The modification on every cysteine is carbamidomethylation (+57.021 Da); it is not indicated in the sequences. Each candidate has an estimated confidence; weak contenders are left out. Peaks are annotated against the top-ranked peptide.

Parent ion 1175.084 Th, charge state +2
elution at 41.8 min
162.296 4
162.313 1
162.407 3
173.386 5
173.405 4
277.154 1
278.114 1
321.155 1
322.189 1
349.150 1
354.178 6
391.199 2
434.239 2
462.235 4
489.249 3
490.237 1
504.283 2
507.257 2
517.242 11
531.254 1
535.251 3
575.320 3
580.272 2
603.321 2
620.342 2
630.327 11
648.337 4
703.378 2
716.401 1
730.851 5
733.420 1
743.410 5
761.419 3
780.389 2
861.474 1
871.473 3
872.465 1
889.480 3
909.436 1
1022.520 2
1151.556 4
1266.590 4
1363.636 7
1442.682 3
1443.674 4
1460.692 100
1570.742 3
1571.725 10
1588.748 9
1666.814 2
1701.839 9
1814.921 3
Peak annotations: 322.189: y2 | 580.272: y4 | 780.389: y6 | 909.436: y7 | 1022.520: y8 | 1151.556: y9 | 1266.590: y10 | 1363.636: y11 | 1460.692: y12 | 730.851: y12(2+) | 1588.748: y13 | 1701.839: y14 | 1814.921: y15 | 535.251: b6 | 648.337: b7 | 761.419: b8 | 889.480: b9 | 1442.682: y12-H2O | 1443.674: y12-NH3 | 1570.742: y13-H2O | 1571.725: y13-NH3 | 354.178: b5-H2O | 517.242: b6-H2O | 630.327: b7-H2O | 743.410: b8-H2O | 871.473: b9-H2O | 507.257: a6 | 620.342: a7 | 277.154: internal-YL | 278.114: internal-GGY | 349.150: internal-AGGY | 391.199: internal-GGYL
Plausible peptides:
* SVAGGYLLQPPDELETVEEFR: 99%
Chemical formula: C105H161N25O36
Monoisotopic mass: 2348.1536 Da
Intensity explained: 84%
Bond coverage: 12 of 20
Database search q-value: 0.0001
From protein: Bifunctional purine biosynthesis protein PurH (purH, A0A0D8FSY9)
Species: Ferrimicrobium acidiphilum
Precursor neutral mass: 2348.153 Da
Residues the ladder does not order: S1-Y6, T16-V17, F20-R21

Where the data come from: Sampled organism(s): Ferrimicrobium acidiphilum DSM 19497. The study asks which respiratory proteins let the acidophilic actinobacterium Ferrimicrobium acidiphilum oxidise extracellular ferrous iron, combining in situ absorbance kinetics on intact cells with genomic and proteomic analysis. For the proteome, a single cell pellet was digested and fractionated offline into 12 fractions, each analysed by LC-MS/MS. Sample details: run type: fraction series; strain: DSM 19497; material: cells; fraction: basic reverse phase fraction 08. Proteins were cut into peptides with trypsin. Mass spectrometer: Orbitrap Fusion. Fragmentation method: HCD.